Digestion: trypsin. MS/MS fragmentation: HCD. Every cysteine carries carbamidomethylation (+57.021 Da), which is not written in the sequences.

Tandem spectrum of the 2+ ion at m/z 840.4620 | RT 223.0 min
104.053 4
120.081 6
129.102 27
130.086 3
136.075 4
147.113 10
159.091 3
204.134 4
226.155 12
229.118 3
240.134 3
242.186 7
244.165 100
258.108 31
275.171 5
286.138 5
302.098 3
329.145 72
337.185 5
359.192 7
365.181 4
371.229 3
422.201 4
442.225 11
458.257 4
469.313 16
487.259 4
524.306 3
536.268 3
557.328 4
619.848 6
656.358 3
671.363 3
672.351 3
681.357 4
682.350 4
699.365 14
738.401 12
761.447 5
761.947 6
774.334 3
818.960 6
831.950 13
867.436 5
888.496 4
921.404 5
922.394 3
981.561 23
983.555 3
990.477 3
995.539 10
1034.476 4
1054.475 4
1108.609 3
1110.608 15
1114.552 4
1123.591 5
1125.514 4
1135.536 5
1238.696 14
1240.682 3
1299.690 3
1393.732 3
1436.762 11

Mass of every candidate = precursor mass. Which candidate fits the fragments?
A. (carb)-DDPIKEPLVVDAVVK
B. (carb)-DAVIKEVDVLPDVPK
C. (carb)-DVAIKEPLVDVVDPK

It's C: (carb)-DVAIKEPLVDVVDPK. Ion types: b and y; matched: 2 for A, 12 for B and 17 for C.

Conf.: confident, 99%
Peak assignments: y1 +K (147.113) | y2 +P (244.165) | y3 +D (359.192) | y4 +V (458.257) | y5 +V (557.328) | y6 +D (672.351) | y9 +PLV (981.561) | y10 +E (1110.608) | y11 +K (1238.696) | y11 2+ (619.848) | y14 2+ +VAI (761.447) | b2 +(carb)-DV (258.108) | b3 +A (329.145) | b4 +I (442.225) | b6 +KE (699.365) | b10 (1123.591) | b13 +VVD (1436.762) | y1-H2O (129.102) | y1-NH3 (130.086) | y2-H2O (226.155) | b6-H2O (681.357) | parent-NH3 2+ (831.950) | int IK (242.186) | int IKE (371.229) | int PLVDV (524.306) | y14 2+ isotope (761.947)